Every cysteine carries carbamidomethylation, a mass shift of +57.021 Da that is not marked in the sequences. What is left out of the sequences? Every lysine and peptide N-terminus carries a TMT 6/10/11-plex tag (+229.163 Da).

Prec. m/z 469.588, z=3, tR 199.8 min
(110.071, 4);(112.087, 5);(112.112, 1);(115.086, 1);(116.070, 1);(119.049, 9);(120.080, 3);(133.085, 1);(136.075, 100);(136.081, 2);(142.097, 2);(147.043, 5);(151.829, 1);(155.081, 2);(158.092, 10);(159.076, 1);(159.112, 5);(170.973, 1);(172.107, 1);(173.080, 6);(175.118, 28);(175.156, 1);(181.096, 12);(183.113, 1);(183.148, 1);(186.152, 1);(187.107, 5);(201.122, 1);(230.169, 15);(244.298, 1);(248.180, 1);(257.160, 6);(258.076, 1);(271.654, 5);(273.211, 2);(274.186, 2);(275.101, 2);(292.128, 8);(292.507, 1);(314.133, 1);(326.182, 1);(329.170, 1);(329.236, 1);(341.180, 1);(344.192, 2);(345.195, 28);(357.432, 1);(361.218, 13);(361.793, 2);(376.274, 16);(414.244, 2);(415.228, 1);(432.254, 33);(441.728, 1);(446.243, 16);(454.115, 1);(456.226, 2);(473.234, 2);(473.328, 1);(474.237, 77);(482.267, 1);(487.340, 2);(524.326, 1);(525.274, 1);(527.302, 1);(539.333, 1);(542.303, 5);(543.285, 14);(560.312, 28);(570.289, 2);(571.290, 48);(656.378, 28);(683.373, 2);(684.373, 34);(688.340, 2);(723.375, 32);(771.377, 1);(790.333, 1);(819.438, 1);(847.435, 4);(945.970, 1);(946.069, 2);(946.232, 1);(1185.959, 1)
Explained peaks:
175.118 y(1) +R
274.186 y(2) +V
361.218 y(3) +S
432.254 y(4) +A
560.312 y(5) +Q
723.375 y(6) +Y
345.195 b(1) +D
474.237 b(2) +E
571.290 b(3) +P
684.373 b(4) +I
847.435 b(5) +Y
158.092 y(1)-17
257.160 y(2)-17
344.192 y(3)-17
172.107 y(3)-18(2+)
414.244 y(4)-18
415.228 y(4)-17
542.303 y(5)-18
543.285 y(5)-17
271.654 y(5)-18(2+)
819.438 y(7)-17
456.226 b(2)-18
446.243 a(2)
656.378 a(4)
159.076 internal-AS
159.112 internal-SV-28
187.107 internal-SV
292.128 internal-YQ
112.087 immonium R-17
136.075 immonium Y
230.169 tag ion
Possible identities:
1) DEPIYQASVR | 0.99
Monoisotopic mass: 1405.7404 Da
Bonds covered: 9 of 9
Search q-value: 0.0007

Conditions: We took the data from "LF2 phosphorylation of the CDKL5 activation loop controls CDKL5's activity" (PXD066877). The sample analysed here came from Chlamydomonas reinhardtii. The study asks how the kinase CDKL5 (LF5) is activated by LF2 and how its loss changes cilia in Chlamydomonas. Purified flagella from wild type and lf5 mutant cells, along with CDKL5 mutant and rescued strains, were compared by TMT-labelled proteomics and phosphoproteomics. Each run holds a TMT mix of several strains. Experimental condition: method: TMT 6-plex, Q Exactive Plus. Digestion protease: trypsin. These are HCD spectra.